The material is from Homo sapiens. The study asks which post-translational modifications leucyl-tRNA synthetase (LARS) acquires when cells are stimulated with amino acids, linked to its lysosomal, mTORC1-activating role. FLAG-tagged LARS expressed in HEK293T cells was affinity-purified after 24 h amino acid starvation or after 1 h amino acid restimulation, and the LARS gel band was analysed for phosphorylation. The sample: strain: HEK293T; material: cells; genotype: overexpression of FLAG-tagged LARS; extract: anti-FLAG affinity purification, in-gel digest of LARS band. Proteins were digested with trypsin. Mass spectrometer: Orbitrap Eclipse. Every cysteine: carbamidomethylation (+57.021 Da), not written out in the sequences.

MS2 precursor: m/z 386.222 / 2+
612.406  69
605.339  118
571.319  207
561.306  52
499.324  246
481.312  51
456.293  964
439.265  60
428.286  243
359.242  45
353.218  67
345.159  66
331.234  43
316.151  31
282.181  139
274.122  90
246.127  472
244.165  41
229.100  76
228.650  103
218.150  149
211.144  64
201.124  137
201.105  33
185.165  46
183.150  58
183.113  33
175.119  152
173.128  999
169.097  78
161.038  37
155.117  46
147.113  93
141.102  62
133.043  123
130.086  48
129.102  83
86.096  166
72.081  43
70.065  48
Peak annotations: 175.119 -> y1; 359.242 -> y3; 456.293 -> y4; 228.650 -> y4^2+; 571.319 -> y5; 201.124 -> b2; 316.151 -> b3; 439.265 -> y4-NH3; 183.113 -> b2-H2O; 173.128 -> a2; 141.102 -> internal-PA-CO; 169.097 -> internal-PA; 282.181 -> internal-PAL; 70.065 -> immonium P; 86.096 -> immonium L/I
What it could be:
1. SIDPALR - 0.80